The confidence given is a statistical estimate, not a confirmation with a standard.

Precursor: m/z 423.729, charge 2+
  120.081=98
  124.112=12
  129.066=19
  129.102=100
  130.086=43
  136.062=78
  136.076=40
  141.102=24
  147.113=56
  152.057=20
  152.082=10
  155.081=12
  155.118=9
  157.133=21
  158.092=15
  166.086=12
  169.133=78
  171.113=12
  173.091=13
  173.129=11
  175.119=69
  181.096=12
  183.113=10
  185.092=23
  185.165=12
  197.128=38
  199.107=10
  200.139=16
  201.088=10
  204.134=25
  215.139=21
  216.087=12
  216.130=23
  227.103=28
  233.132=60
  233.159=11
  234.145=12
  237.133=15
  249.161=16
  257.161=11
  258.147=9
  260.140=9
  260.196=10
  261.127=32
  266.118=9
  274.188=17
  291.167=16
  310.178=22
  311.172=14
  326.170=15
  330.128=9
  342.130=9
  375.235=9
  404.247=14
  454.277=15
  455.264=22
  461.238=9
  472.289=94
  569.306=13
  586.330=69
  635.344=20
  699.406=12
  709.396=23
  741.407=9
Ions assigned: 175.119 y1, 274.188 y2, 375.235 y3, 472.289 y4, 586.330 y5, 699.406 y6, 261.127 b2, 158.092 y1-NH3, 257.161 y2-NH3, 454.277 y4-H2O, 455.264 y4-NH3, 569.306 y5-NH3, 197.128 b2-CH4SO, 311.172 b3-CH4SO, 233.132 a2
Proposed peptide: M[Oxidation]LNPTVR
Conf.: near certain
Other possibilities: none found
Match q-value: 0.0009
Source protein: Polyribonucleotide nucleotidyltransferase (pnp, B4F2C3)
Position in protein: 1-7
Precursor neutral mass: 845.443 Da

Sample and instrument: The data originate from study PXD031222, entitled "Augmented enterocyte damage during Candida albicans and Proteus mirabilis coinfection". The study's record names Candida albicans and Proteus mirabilis HI4320. Sample conditions: strain: HI4320; medium: KBM cell culture medium; treatment: none (unconditioned medium); time: 5 h. The peptides result from digestion with trypsin. Acquired on Q Exactive HF.